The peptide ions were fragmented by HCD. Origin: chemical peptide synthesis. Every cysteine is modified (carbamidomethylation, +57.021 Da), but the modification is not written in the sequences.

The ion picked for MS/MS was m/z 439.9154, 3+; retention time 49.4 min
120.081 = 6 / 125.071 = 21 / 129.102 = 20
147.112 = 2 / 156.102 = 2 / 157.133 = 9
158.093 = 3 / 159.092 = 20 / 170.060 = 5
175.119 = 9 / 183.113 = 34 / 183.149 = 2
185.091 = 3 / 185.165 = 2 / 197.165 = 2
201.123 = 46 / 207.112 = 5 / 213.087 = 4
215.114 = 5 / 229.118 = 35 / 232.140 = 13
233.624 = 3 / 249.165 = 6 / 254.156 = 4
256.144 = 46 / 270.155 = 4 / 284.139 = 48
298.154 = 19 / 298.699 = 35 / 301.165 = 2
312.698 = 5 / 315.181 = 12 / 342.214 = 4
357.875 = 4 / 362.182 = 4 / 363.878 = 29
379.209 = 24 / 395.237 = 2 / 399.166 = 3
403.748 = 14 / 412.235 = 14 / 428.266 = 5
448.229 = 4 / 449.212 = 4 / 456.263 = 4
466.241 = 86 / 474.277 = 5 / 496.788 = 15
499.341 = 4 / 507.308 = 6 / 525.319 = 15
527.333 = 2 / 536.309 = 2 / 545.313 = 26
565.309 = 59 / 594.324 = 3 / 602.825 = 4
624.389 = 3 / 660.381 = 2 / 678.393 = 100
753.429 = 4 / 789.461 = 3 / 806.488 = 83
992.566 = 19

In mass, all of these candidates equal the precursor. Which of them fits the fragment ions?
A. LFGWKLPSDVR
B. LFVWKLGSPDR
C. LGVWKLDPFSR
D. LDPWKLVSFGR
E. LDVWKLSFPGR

Candidate D.

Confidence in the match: firm, 99%
Peaks accounted for: imm F 120.081, y1-NH3+ 158.093, imm W 159.092, y1+ 175.119, internal-DP-CO 185.091, a2+ 201.123, internal-DP 213.087, y2-NH3+ 215.114, b2+ 229.118, y2+ 232.140, y4++ 233.624, internal-PW-CO 256.144, internal-PW 284.139, internal-WK 315.181, y3-NH3+ 362.182, y9+++ 363.878, y3+ 379.209, y7-NH3++ 395.237, internal-DPW 399.166, y7++ 403.748, internal-PWK 412.235, internal-WKL 428.266, y4-H2O+ 448.229, y4-NH3+ 449.212, y4+ 466.241, y8++ 496.788, internal-PWKL 525.319, internal-WKLV 527.333, y9-H2O++ 536.309, y9++ 545.313, y5+ 565.309, y10++ 602.825, internal-PWKLV 624.389, y6-H2O+ 660.381, y6+ 678.393, b6+ 753.429, y7-NH3+ 789.461, y7+ 806.488, y8+ 992.566